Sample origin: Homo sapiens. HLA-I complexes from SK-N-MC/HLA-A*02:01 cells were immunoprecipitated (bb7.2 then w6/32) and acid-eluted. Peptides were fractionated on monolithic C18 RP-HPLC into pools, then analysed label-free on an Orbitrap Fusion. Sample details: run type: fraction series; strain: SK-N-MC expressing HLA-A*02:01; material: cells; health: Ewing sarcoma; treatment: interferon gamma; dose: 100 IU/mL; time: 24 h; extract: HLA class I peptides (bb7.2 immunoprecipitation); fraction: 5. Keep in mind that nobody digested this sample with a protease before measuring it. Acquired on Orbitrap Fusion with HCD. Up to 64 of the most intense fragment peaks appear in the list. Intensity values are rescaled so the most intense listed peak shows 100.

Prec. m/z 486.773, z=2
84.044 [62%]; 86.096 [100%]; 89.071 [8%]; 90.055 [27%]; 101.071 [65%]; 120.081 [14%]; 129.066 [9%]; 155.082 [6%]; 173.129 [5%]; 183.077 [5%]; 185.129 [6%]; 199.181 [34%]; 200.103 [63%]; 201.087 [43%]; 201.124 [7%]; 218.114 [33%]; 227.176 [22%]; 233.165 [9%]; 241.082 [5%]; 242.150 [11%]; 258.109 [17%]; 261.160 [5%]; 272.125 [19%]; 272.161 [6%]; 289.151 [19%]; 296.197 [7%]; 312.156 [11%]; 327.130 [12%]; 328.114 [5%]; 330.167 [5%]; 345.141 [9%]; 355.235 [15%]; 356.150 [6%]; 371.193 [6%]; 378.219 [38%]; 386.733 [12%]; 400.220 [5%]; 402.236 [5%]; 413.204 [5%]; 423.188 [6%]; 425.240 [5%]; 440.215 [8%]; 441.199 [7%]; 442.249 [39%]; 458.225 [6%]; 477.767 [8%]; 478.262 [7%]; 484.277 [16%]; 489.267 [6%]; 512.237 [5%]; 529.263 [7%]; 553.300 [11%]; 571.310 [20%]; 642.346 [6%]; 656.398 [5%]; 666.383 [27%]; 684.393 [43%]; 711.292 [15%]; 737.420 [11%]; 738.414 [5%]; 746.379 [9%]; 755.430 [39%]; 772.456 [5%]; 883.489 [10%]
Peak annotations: imm L/I (86.096) | imm Q (101.071) | y(2)-H2O (200.103) | imm E-H2O (84.044) | y(2)-NH3 (201.087) | b(6) (684.393) | b(7) (755.430) | a(2) (199.181) | y(2) (218.114) | b(6)-H2O (666.383) | y(1) (90.055) | b(2) (227.176) | b(5) (571.310) | y(3)-NH3 (272.125) | y(3) (289.151) | QE internal (258.109) | b(4) (484.277) | b(3) (355.235) | QES-H2O internal (327.130) | ESL-H2O internal (312.156) | b(7)-H2O (737.420) | b(5)-H2O (553.300) | LQ internal (242.150) | b(8) (883.489) | QES internal (345.141) | precursor-H2O^2+ (477.767) | precursor-NH3^2+ (478.262) | SL internal (201.124) | LQE internal (371.193) | y(5) (489.267) | LA internal (185.129) | LQES internal (458.225) | SLA internal (272.161) | SL-CO internal (173.129) | y(4) (402.236) | ESL internal (330.167) | SLAQ internal (400.220) | a(6) (656.398)
Match: LLQESLAQA
Estimated confidence: very strong
Chemical formula: C42H73N11O15; Matched intensity: 77%; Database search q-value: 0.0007; Protein: DNA damage-inducible transcript 4 protein (DDIT4, Q9NX09); Location: 99-107; Taxon: Homo sapiens; Measured neutral mass: 971.531 Da; Stretches of unproven order: none